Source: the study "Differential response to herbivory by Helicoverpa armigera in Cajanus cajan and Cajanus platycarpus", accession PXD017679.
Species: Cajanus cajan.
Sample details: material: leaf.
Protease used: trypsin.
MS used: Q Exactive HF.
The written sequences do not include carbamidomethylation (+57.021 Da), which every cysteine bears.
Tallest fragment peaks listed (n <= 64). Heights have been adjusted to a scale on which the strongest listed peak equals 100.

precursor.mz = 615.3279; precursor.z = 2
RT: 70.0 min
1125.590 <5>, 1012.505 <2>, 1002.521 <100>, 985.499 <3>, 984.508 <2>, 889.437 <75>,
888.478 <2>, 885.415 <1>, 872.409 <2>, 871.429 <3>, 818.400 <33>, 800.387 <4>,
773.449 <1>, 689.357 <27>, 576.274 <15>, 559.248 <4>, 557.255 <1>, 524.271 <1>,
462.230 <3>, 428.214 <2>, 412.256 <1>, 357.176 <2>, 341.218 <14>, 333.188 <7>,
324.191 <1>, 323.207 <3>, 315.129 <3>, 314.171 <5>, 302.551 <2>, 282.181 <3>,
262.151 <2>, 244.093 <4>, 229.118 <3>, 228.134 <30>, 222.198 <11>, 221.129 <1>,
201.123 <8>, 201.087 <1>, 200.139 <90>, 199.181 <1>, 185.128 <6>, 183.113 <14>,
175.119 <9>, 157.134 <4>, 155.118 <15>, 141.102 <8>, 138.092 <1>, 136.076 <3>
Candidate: NILAEINEASR [0.99]
Elemental formula: C51H88N16O19 | Calculated monoisotopic mass: 1228.6412 Da | Species: Cajanus cajan | Measured neutral mass: 1228.641 Da
Interpreted peaks:
1125.590 <5> n/a, 1012.505 <2> n/a, 1002.521 <100> y9, 985.499 <3> y9-NH3, 984.508 <2> y9-H2O, 889.437 <75> y8,
888.478 <2> n/a, 885.415 <1> n/a, 872.409 <2> y8-NH3, 871.429 <3> y8-H2O, 818.400 <33> y7, 800.387 <4> y7-H2O,
773.449 <1> n/a, 689.357 <27> y6, 576.274 <15> y5, 559.248 <4> y5-NH3, 557.255 <1> n/a, 524.271 <1> b5-NH3,
462.230 <3> y4, 428.214 <2> AEIN internal, 412.256 <1> b4, 357.176 <2> EIN internal, 341.218 <14> b3, 333.188 <7> y3,
324.191 <1> b3-NH3, 323.207 <3> b3-H2O, 315.129 <3> NEA internal, 314.171 <5> LAE internal, 302.551 <2> n/a, 282.181 <3> n/a,
262.151 <2> y2, 244.093 <4> NE internal, 229.118 <3> n/a, 228.134 <30> b2, 222.198 <11> n/a, 221.129 <1> n/a,
201.123 <8> n/a, 201.087 <1> AE internal, 200.139 <90> a2, 199.181 <1> n/a, 185.128 <6> LA internal, 183.113 <14> n/a,
175.119 <9> y1, 157.134 <4> LA-CO internal, 155.118 <15> n/a, 141.102 <8> n/a, 138.092 <1> n/a, 136.076 <3> n/a